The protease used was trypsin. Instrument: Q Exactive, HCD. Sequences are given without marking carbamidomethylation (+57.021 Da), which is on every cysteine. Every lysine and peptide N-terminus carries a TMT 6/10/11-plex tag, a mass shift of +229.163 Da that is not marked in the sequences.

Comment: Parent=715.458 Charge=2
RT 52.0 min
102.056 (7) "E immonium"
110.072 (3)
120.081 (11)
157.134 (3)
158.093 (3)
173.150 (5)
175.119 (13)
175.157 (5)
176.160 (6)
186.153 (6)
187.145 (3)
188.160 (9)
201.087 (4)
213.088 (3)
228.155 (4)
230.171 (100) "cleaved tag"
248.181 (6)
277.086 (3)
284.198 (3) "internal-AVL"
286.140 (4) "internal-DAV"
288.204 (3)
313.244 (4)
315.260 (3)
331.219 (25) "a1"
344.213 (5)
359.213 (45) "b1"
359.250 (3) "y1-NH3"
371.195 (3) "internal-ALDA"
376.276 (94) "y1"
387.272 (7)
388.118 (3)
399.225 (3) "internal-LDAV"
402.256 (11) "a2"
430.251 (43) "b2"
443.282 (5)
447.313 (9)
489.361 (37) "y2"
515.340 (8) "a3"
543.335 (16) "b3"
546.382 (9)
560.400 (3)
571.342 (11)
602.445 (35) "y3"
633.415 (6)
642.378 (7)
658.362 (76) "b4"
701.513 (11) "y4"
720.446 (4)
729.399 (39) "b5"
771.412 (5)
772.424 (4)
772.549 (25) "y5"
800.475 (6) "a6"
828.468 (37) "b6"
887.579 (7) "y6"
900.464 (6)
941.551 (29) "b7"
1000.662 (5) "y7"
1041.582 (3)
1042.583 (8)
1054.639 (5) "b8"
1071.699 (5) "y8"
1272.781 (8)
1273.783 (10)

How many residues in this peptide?
9 residues.

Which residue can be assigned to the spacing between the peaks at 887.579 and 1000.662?
Here the gap is 113.083, a match for leucine or isoleucine (L/I) with its residue mass of 113.084.

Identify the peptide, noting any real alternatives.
{"EALDAVLIK": "99%"}